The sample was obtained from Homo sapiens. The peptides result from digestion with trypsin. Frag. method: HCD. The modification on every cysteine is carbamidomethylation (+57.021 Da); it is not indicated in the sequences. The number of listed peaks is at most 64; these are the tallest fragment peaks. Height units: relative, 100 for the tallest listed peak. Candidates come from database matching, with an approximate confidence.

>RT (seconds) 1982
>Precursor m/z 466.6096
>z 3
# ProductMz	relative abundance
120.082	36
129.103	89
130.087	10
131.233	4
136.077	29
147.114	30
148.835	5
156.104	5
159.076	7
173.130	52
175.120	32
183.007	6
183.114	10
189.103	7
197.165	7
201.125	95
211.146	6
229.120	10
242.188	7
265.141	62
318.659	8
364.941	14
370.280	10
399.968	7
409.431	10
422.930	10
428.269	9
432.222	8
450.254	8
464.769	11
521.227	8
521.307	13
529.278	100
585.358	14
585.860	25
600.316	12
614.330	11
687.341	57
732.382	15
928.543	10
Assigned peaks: 175.120 is y1+, 432.222 is y3+, 529.278 is y4+, 265.141 is y4++, 600.316 is y5+, 687.341 is y6+, 928.543 is y8+, 464.769 is y8++, 521.307 is y9++, 585.358 is y10++, 428.269 is y11+++, 229.120 is b2+, 201.125 is a2+, 159.076 is int(SA), 242.188 is int(IK), 370.280 is int(KIK)
Sequence: DIKIKISAPQER
Match confidence: near certain
Formula: C61H108N18O19 | Organism: Homo sapiens | Stretches of unproven order: K5-I6, Q10-E11